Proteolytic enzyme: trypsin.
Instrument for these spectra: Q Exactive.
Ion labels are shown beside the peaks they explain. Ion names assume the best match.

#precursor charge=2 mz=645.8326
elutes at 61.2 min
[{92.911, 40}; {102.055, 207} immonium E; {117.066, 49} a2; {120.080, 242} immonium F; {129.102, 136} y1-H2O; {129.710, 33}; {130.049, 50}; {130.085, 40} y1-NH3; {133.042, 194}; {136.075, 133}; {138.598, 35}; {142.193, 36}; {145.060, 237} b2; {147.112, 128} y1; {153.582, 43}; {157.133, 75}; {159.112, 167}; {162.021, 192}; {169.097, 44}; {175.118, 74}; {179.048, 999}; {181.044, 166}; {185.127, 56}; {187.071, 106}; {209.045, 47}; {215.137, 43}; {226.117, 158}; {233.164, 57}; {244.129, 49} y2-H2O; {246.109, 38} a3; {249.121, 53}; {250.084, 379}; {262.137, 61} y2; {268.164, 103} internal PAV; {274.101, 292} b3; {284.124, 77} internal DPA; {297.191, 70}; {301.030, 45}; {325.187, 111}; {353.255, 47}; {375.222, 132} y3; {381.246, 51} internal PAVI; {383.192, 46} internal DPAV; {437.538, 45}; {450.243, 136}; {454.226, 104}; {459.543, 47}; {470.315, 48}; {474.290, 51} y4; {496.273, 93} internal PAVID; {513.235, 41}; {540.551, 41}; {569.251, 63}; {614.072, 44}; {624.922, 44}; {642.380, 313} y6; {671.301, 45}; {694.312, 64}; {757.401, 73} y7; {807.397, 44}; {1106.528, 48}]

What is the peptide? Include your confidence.
SGEFLDPAVIDK, 99%

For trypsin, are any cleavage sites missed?
No.

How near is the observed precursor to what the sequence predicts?
The calculated m/z equals 645.8324; accordingly, the error equals +0.2 ppm.